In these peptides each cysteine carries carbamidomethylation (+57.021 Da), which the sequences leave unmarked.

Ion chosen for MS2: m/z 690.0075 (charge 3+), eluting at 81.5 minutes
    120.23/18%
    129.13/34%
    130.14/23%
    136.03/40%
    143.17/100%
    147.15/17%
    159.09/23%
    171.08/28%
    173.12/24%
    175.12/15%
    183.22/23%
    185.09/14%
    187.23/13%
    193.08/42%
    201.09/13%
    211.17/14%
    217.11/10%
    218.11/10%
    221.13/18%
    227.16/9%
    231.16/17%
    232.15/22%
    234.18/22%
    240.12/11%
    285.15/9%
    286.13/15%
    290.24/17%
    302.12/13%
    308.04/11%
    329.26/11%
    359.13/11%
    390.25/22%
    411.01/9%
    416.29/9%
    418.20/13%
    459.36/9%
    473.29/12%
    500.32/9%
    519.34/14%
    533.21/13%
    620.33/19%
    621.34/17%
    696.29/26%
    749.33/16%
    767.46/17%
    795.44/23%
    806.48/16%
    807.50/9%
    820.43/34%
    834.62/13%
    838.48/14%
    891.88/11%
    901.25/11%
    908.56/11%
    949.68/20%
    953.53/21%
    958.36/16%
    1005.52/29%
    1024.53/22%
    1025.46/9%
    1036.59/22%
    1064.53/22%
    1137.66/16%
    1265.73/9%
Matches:
1. GLDDATTEKLADAFTEGVSK | very strong
Modifications: none
Formula: C88H142N22O35
Precursor error: -0.1 ppm
Matched intensity: 41%
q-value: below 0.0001
Species: Mycolicibacterium smegmatis
Neutral mass: 2067.001 Da
Fragment assignments: a2 143.17 | y8-H2O 820.43 | y1-H2O 129.13 | b2 171.08 | y10 1024.53 | y2 234.18 | y4 390.25 | y9 953.53 | y18++ 949.68 | y6 620.33 | immonium F 120.23 | y1 147.15 | y7 767.46 | y11 1137.66 | b3 286.13 | y8 838.48 | y5 519.34 | y16++ 834.62 | y17++ 891.88 | y2-NH3 217.11 | y10 isotope 1025.46 | y12 1265.73

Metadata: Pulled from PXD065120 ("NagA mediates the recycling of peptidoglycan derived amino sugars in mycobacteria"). Organism of origin: Mycolicibacterium smegmatis. The sample: material: whole cells; medium: Middlebrook 7H9; time: mid-exponential phase (OD600 0.8); genotype: wild type. The sample was digested using trypsin. Data acquired on Orbitrap Fusion. Fragment masses are of low resolution, good to about 0.5 m/z.